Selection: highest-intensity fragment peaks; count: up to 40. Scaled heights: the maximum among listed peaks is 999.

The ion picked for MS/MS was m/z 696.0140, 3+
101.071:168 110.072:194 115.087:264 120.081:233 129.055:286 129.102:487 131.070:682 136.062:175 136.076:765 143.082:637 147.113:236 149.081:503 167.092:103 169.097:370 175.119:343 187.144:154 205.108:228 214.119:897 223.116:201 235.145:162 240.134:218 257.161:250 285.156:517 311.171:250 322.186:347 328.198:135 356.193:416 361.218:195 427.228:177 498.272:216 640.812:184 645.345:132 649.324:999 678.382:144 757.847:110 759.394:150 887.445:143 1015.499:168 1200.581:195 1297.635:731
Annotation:
* 649.324 = y11(2+)
* 214.119 = b3
* 136.076 = Y immonium
* 1297.635 = y11
* 143.082 = b2
* 285.156 = b4
* 356.193 = b5
* 175.119 = y1
* 115.087 = a2
* 257.161 = y2-NH3
* 120.081 = F immonium
* 498.272 = b7
* 361.218 = y3
* 1200.581 = y10
* 110.072 = H immonium
* 640.812 = y11-NH3(2+)
* 427.228 = b6
* 1015.499 = y8
* 101.071 = Q immonium
* 759.394 = y6
* 887.445 = y7
* 328.198 = a5
* 645.345 = y5
Sequence: AAAAAAAAGYPGQQQNFHSVR - 99%
Modifications: none
Chemical formula: C90H136N30O28
Precursor error: +2.9 ppm
Matched intensity: 64%
Source protein: Forkhead box protein C1 (FOXC1, Q12948)
Protein positions: 488-508
Species: Homo sapiens
Precursor neutral mass: 2085.020 Da

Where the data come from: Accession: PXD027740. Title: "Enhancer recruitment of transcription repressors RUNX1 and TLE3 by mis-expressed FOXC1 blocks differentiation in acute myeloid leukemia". Biological source: Homo sapiens. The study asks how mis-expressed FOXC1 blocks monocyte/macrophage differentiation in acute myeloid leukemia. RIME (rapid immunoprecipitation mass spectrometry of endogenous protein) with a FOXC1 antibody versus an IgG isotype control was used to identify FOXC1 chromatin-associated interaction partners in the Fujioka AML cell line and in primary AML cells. The sample: strain: Fujioka; material: cultured cells, crosslinked nuclear lysate; clinical group: acute myeloid leukemia; treatment: FOXC1 antibody pull-down; extract: RIME immunoprecipitate. The peptides result from digestion with trypsin. For these measurements the instrument was Q Exactive and fragmentation was done by HCD.